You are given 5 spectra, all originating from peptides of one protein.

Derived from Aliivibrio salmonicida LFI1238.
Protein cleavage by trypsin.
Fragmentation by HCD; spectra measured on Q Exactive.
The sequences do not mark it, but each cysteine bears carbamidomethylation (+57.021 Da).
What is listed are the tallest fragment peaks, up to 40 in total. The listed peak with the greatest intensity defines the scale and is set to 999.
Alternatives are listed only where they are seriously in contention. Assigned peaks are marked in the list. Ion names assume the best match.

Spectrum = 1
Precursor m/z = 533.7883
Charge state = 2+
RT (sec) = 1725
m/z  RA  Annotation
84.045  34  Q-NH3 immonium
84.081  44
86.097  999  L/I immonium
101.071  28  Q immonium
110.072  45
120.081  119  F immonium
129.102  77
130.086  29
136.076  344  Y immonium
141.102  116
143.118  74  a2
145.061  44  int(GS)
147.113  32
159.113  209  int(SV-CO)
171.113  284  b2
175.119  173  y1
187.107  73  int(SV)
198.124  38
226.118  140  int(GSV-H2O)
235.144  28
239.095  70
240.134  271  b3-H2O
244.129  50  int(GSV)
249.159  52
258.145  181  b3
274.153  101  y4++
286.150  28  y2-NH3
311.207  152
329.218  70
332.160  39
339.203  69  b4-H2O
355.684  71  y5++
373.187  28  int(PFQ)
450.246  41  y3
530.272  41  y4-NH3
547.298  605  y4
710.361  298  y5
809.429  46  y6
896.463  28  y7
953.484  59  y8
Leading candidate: LGSVYPFQR
Match confidence: very strong

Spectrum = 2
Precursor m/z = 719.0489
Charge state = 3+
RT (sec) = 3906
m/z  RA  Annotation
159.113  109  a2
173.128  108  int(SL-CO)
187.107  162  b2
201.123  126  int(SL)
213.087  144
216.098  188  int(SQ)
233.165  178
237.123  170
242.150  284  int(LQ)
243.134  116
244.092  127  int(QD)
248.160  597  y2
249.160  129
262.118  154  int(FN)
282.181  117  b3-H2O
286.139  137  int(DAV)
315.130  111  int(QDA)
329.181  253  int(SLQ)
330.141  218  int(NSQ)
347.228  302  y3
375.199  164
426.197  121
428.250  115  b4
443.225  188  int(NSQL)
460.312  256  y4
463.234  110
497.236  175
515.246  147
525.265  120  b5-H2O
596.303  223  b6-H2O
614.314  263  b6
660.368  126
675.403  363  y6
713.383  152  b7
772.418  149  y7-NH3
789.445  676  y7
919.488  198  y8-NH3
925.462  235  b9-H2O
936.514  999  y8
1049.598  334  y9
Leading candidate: VSLQDAVETYLFNSQLVTK
Match confidence: very strong

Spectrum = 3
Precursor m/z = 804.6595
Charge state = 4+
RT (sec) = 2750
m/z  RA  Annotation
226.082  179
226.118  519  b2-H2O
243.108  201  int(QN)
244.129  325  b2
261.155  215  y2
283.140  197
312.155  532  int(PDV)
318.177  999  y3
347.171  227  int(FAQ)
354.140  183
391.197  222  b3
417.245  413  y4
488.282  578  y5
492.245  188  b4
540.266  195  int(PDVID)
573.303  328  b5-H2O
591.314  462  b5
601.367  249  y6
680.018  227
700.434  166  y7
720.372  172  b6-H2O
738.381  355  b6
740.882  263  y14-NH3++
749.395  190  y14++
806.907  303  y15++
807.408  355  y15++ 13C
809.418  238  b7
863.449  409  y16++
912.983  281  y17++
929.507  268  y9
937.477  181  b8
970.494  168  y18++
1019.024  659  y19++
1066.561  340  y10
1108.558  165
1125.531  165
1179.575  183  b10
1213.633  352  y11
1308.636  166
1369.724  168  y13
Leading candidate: DKFTVFAQQNPDVIDQGVFHNDVIAVGNK
Match confidence: very strong

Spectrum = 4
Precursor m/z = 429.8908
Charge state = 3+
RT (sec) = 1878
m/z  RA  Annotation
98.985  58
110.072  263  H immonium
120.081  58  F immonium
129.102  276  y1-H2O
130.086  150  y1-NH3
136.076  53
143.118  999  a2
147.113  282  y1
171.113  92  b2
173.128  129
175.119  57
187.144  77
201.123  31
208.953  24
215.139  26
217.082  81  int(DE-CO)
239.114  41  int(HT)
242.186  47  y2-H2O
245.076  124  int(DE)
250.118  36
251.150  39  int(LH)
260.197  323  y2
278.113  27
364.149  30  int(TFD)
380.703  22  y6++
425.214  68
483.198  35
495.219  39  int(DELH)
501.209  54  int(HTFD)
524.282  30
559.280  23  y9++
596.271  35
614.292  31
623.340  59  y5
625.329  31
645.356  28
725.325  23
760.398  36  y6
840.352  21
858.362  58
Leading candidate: GIDELHTFDLK
Match confidence: very strong

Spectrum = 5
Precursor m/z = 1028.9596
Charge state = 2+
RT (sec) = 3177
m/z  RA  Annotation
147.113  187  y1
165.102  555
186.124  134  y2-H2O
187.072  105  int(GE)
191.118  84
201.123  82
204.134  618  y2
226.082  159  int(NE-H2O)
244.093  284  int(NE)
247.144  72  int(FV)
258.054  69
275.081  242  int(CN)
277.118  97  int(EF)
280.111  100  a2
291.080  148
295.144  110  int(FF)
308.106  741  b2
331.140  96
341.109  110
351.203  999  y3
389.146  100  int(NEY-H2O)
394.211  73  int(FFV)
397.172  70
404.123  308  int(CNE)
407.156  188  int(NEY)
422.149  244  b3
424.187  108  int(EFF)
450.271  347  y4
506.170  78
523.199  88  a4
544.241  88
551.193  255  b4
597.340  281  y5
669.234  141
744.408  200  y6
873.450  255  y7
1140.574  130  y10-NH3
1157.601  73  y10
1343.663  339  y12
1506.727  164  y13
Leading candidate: FCNEYGEQGVEFFVFGK
Match confidence: very strong

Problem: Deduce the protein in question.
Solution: N-succinylarginine dihydrolase (astB, B6EQ59).

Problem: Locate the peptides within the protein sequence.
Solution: FCNEYGEQGVEFFVFGK (182-198), DKFTVFAQQNPDVIDQGVFHNDVIAVGNK (231-259), VSLQDAVETYLFNSQLVTK (297-315), GIDELHTFDLK (347-357), LGSVYPFQR (436-444).

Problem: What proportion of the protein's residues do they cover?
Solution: The covered part amounts to 85 of 444 residues (19%).